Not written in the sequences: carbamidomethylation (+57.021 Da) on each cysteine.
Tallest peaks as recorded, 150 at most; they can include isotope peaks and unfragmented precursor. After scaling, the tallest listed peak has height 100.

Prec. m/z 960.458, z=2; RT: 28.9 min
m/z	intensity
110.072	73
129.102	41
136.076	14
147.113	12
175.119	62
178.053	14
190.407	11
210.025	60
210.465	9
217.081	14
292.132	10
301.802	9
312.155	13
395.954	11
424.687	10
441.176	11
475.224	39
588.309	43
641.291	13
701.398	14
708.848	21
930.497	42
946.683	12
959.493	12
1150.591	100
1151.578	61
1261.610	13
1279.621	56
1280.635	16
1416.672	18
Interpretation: ESISSHEGYTQIIANDR, 99%
PTMs: none
Calculated mass: 1918.9021 Da
Explained intensity: 66%
Bonds covered: 9 of 16
Protein's organism: Homo sapiens
Observed mass: 1918.901 Da
Labelled peaks: {"110.072": "immonium H", "136.076": "immonium Y", "175.119": "y1", "217.081": "b2", "312.155": "b3-H2O", "475.224": "y4", "588.309": "y5", "641.291": "b6", "701.398": "y6", "708.848": "y12^2", "930.497": "y8", "1150.591": "y10", "1261.610": "y11-H2O", "1279.621": "y11", "1280.635": "y11+i", "1416.672": "y12"}

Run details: The sample originates from Homo sapiens. Experimental condition: material: ejaculated spermatozoa. enzyme=trypsin. MS/MS fragmentation: HCD.